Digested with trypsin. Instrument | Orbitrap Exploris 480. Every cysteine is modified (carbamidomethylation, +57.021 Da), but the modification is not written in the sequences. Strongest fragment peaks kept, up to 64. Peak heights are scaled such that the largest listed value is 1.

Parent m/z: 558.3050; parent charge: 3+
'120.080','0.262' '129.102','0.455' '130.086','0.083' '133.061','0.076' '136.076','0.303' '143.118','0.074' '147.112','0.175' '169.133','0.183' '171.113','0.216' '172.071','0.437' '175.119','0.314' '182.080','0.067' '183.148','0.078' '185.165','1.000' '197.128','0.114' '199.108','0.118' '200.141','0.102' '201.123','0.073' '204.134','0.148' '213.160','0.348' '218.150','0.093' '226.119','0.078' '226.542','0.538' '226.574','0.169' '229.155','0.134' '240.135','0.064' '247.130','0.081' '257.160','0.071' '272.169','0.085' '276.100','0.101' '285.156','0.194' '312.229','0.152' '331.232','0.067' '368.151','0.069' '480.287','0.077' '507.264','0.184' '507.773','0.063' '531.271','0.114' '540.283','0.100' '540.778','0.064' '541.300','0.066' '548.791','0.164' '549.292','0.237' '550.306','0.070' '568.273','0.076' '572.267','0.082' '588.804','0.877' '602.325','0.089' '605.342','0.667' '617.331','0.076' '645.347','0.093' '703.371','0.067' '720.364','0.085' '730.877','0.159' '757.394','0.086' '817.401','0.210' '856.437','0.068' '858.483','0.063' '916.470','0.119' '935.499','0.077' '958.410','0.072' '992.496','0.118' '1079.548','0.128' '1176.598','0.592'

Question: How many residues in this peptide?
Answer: 16 residues in total.

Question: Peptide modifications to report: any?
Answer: Nope.

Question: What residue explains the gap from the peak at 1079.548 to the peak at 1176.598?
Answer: The two peaks differ by 97.050; this matches proline (P), residue mass 97.053.

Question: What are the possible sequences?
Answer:
1. VIGNIPSGSKDPYGLR - very high, 99%

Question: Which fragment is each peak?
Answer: 175.119 = y1, 605.342 = y5, 720.364 = y6, 935.499 = y8, 1079.548 = y10, 540.283 = y10 2+, 1176.598 = y11, 588.804 = y11 2+, 645.347 = y12 2+, 730.877 = y14 2+, 213.160 = b2, 531.271 = y10-H2O 2+, 480.287 = b5-NH3, 185.165 = a2, 143.118 = int IG-CO, 171.113 = int IG, 172.071 = int GN, 285.156 = int IGN, 572.267 = int PSGSKD, 136.076 = imm Y